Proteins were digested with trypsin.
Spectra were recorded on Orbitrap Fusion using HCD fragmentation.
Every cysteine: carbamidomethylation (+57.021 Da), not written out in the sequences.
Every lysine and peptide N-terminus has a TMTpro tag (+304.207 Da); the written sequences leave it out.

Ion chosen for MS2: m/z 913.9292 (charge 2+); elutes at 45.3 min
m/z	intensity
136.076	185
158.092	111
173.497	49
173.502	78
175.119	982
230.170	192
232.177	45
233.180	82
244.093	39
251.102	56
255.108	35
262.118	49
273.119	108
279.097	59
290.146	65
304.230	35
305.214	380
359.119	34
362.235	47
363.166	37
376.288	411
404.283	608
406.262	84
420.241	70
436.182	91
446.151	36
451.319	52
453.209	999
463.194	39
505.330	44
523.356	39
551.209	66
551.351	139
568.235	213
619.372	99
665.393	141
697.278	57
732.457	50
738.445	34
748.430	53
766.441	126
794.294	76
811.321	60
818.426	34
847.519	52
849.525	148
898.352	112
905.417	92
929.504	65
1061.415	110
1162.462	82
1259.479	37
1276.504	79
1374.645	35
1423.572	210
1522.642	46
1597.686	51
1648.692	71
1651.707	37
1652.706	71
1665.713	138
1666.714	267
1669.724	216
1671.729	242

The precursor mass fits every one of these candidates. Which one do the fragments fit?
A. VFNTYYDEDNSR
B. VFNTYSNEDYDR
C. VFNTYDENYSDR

Option B. The number of matched b and y ions is 11 for A, 17 for B and 12 for C.

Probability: 0.99
Peaks accounted for: [(136.08, "immonium Y"), (158.09, "y1-NH3"), (175.12, "y1"), (244.09, "NE internal"), (251.10, "YS internal"), (262.12, "FN internal"), (273.12, "y2-NH3"), (279.10, "DY internal"), (290.15, "y2"), (305.21, "intact tag"), (359.12, "NED internal"), (363.17, "FNT internal"), (376.29, "a1"), (404.28, "b1"), (436.18, "y3-NH3"), (446.15, "SNED internal"), (453.21, "y3"), (523.36, "a2"), (551.21, "y4-NH3"), (551.35, "b2"), (568.24, "y4"), (665.39, "b3"), (697.28, "y5"), (738.45, "a4"), (748.43, "b4-H2O"), (766.44, "b4"), (794.29, "y6-NH3"), (811.32, "y6"), (898.35, "y7"), (905.42, "precursor-NH3^2"), (929.50, "b5"), (1061.42, "y8"), (1162.46, "y9"), (1259.48, "y10-NH3"), (1276.50, "y10"), (1374.65, "b9"), (1423.57, "y11")]